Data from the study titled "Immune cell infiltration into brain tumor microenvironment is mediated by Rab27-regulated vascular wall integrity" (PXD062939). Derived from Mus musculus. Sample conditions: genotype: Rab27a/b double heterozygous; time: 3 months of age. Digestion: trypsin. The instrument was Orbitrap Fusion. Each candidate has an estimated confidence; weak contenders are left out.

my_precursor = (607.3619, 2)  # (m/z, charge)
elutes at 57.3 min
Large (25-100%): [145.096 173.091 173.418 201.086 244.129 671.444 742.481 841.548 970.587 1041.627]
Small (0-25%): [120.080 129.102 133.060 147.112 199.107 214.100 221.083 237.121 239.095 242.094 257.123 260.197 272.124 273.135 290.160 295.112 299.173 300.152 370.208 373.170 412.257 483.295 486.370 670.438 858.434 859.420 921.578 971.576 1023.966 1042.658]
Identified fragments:
| m/z | ion |
|---|---|
| 147.112 | y1 |
| 260.197 | y2 |
| 671.444 | y6 |
| 742.481 | y7 |
| 841.548 | y8 |
| 970.587 | y9 |
| 1041.627 | y10 |
| 173.091 | b2 |
| 244.129 | b3 |
| 373.170 | b4 |
| 129.102 | y1-H2O |
| 145.096 | a2 |
| 201.086 | internal-AE |
| 257.123 | internal-AGQ |
| 272.124 | internal-AAE |
| 299.173 | internal-GQL |
| 300.152 | internal-AEV |
| 370.208 | internal-AGQL |
| 412.257 | internal-GQLI |
Top candidate: TAAEVAGQLIIK (very strong, 99%)
Molecular formula: C54H96N14O17; Theoretical neutral mass: 1212.7078 Da; Precursor error: +1.2 ppm; Intensity explained: 70%; Bonds covered: 7 of 11; From protein: Transferrin receptor protein 1 (Tfrc, Q62351); Organism: Mus musculus